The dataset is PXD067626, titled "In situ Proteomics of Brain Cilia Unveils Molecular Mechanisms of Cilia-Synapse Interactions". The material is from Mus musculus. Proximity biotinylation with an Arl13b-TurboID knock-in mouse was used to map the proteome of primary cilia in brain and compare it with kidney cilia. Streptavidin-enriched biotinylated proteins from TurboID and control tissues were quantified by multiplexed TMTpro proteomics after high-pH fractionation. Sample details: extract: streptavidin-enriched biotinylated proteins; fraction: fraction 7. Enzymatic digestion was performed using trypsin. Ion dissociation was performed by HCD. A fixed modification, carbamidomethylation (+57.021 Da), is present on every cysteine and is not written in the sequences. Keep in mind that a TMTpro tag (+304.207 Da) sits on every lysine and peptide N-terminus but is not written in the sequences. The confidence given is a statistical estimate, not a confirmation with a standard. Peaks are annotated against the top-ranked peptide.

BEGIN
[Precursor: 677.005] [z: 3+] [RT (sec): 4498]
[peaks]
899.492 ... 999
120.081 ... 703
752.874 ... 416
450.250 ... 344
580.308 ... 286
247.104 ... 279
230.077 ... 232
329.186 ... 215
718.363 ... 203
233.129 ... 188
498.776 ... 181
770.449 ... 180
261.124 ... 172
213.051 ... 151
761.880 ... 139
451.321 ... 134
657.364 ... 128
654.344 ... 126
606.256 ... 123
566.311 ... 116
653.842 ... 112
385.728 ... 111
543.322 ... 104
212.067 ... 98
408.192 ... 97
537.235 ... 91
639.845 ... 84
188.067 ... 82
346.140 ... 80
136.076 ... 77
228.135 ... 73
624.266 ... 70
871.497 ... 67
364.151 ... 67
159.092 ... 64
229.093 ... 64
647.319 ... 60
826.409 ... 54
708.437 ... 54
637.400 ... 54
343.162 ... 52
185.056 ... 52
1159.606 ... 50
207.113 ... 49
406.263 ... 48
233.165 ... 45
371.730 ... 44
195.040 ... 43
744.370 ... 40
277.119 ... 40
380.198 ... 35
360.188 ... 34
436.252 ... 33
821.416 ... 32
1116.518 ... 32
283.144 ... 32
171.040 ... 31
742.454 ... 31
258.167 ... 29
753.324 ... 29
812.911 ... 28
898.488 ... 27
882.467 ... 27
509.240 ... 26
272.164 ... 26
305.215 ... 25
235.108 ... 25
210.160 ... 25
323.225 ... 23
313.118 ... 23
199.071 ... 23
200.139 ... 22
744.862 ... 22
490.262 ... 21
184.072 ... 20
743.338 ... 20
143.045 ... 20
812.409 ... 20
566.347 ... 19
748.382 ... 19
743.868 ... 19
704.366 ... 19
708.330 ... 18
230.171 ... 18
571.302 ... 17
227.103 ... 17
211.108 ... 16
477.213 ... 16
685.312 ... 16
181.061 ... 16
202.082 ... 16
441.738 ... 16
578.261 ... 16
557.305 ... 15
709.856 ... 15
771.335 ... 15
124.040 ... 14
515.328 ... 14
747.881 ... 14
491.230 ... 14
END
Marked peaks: 120.08 = F immonium, 136.08 = Y immonium, 200.14 = int. NL-CO, 207.11 = int. SF-CO, 227.10 = int. EP, 228.14 = int. NL, 229.09 = y2-H2O, 230.08 = y2-NH3, 233.13 = int. PY-CO, 235.11 = int. SF, 247.10 = y2, 261.12 = int. PY, 272.16 = b2^2, 277.12 = int. FE, 305.22 = intact tag, 329.19 = b3^2, 343.16 = y3-NH3, 346.14 = int. FES-H2O, 360.19 = y3, 364.15 = int. FES, 385.73 = b4^2, 406.26 = b1, 408.19 = int. PYF, 441.74 = b5-NH3^2, 450.25 = b5^2, 490.26 = b6-NH3^2, 498.78 = b6^2, 515.33 = a2, 537.24 = int. EPYF, 543.32 = b2, 571.30 = b7-H2O^2, 580.31 = b7^2, 624.27 = int. PYFES, 653.84 = b8^2, 654.34 = b8^2+i, 657.36 = b3, 709.86 = b9-NH3^2, 718.36 = b9^2, 742.45 = a4, 752.87 = b10-H2O^2, 761.88 = b10^2, 770.45 = b4, 771.34 = int. PYFESF, 826.41 = b11-H2O^2, 871.50 = a5, 882.47 = b5-NH3, 899.49 = b5, 1159.61 = b7
Leading candidate: THNLEPYFESFINN, probability 0.99
Monoisotopic mass: 2027.9913 Da
Bonds covered: 12 of 13
From protein: Keratin, type II cytoskeletal 1 (KRT1, P04264)
Protein positions: 224-237
Organism: Homo sapiens
Measured neutral mass: 2027.993 Da
Peptide ends: one end was not made by the enzyme